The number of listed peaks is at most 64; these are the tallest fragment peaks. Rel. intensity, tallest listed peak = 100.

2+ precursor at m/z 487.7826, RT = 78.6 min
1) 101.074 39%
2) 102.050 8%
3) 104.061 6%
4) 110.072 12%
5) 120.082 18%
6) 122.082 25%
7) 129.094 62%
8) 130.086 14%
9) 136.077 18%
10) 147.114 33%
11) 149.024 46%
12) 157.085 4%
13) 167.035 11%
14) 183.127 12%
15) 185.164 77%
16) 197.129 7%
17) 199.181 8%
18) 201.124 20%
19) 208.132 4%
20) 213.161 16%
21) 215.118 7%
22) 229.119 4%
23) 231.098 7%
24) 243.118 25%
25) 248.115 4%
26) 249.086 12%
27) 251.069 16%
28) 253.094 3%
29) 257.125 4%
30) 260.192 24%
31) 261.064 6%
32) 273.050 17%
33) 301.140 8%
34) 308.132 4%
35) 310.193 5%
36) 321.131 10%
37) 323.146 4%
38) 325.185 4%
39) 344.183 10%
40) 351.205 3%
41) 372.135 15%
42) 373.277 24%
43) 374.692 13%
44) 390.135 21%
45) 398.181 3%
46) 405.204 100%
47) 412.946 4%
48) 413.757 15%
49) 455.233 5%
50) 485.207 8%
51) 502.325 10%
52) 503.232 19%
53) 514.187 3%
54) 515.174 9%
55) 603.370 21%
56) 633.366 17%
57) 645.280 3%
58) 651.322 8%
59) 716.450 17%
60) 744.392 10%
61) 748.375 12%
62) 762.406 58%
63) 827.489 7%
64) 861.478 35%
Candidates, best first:
1) IVEMELIK | very high
Mods: none; Formula: C44H79N9O13S; Calculated monoisotopic mass: 973.5518 Da; Mass error: -1.2 ppm; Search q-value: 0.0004; Protein match: Uncharacterized protein (GSPATT00014210001, A0D876); Position in protein: 458-465
Labelled peaks:
| m/z | ion |
|---|---|
| 130.09 | y1-NH3 |
| 147.11 | y1 |
| 185.16 | a2 |
| 213.16 | b2 |
| 373.28 | y3 |
| 390.14 | internal-EME |
| 455.23 | b4-H2O |
| 502.33 | y4 |
| 633.37 | y5 |
| 744.39 | y6-H2O |
| 762.41 | y6 |
| 861.48 | y7 |

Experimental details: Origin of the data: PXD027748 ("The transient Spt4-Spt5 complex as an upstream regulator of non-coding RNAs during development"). The biological material was derived from Paramecium tetraurelia. The sample: material: whole-cell extract; time: beginning of sexual cycle (meiosis); medium: WGP medium, then starved; extract: anti-FLAG immunoprecipitate. Digestion enzyme: trypsin. For these measurements the instrument was Q Exactive.